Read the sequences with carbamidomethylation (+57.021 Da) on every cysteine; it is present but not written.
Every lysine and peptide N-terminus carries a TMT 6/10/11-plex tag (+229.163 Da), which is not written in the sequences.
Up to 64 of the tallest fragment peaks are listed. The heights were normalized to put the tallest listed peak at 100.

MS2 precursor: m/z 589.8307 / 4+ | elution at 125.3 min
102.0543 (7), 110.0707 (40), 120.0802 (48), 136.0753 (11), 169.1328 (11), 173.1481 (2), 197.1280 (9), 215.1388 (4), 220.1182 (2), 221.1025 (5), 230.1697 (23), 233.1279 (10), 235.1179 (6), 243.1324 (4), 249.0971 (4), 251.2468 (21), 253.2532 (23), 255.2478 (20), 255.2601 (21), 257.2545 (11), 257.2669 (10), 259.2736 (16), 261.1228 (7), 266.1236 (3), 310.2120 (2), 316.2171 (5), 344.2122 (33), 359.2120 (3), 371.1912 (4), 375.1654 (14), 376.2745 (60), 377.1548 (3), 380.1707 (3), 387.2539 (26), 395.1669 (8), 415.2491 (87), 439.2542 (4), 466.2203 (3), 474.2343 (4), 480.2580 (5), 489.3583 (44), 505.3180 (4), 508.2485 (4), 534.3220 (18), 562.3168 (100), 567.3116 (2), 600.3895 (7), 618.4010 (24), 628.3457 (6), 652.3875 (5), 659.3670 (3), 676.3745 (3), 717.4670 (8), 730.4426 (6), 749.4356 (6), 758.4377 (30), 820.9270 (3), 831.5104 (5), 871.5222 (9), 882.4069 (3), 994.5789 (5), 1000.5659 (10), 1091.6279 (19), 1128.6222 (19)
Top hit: NAFPVIEQHPYNVEIK
Confidence: high
Modified residues: only the fixed ones | Elemental formula: C104[13C]8H172N24[15N]2O29 | Calculated mass: 2355.2993 Da | Precursor error: -2.4 ppm | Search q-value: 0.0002 | From protein: Vitellogenin (MGAL_10B083961, A0A8B6F3S5) | Residues: 1261-1276 | Taxon: Mytilus galloprovincialis
Labelled peaks:
102.0543: immonium E
110.0707: immonium H
120.0802: immonium F
136.0753: immonium Y
169.1328: PV-CO internal
197.1280: PV internal
215.1388: IE-CO internal
230.1697: whole tag
233.1279: PY-CO internal
235.1179: HP internal
243.1324: IE internal
261.1228: PY internal
266.1236: QH internal
310.2120: PVI internal
316.2171: a1
344.2122: b1
371.1912: IEQ internal
375.1654: PYN internal
376.2745: y1
377.1548: EQH-H2O internal
387.2539: a2
395.1669: EQH internal
415.2491: b2
439.2542: PVIE internal
474.2343: PYNV internal
489.3583: y2
508.2485: IEQH internal
534.3220: a3
562.3168: b3
567.3116: PVIEQ internal
600.3895: y3-H2O
618.4010: y3
659.3670: b4
717.4670: y4
730.4426: a5
758.4377: b5
831.5104: y5
871.5222: b6
994.5789: y6
1000.5659: b7
1091.6279: y7
1128.6222: b8

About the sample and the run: The sample material stems from Mytilus galloprovincialis. Experimental condition: material: oocytes; multiplexed conditions: seawater control, DMSO 1.5 M, ethylene glycol 1.5 M, each cryoprotectant with flash freezing or monitored slow freezing; fraction: 5. For digestion, trypsin was used. Instrument for these spectra: LTQ Orbitrap Elite.